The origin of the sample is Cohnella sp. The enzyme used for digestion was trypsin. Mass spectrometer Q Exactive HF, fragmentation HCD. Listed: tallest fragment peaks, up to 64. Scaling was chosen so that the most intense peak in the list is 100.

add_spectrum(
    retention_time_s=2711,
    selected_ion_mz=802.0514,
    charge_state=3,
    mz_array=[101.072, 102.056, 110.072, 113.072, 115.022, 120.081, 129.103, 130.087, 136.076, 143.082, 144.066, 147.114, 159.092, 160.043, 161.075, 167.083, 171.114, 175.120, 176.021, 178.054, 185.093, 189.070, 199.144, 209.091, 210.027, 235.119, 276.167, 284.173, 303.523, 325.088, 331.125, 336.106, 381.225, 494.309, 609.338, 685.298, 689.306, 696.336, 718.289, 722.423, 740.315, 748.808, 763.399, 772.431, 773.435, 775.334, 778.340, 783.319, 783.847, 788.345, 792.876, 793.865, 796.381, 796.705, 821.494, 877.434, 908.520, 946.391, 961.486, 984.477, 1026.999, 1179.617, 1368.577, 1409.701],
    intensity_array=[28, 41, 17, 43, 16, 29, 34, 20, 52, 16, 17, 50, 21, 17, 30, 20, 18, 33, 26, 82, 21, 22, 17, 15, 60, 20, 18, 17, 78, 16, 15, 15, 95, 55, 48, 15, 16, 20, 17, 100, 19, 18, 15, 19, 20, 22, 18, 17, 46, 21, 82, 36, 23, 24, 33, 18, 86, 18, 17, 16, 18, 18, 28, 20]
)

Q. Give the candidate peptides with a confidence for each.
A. GMM[Oxidation]TTIHSYTNDQSVLDLPHK
Confidence in the match: 0.95

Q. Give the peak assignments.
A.
- 101.072: imm Q
- 110.072: imm H
- 129.103: y1-H2O+
- 130.087: y1-NH3+
- 136.076: imm Y
- 147.114: y1+
- 161.075: a2+
- 189.070: b2+
- 235.119: internal-PH
- 284.173: y2+
- 331.125: internal-TND
- 336.106: b3+
- 381.225: y3+
- 494.309: y4+
- 609.338: y5+
- 722.423: y6+
- 748.808: b13++
- 783.319: b14-H2O++
- 788.345: b7+
- 796.381: p-NH3+++
- 821.494: y7+
- 877.434: y15++
- 908.520: y8+
- 1368.577: b12+

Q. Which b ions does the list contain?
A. b2, b3, b7, b12 and b13.

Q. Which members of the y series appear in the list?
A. y1, y2, y3, y4, y5, y6, y7, y8 and y15.

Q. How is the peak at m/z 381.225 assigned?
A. m/z 381.225, ion y3+, the last 3 residues (PHK), charge 1+.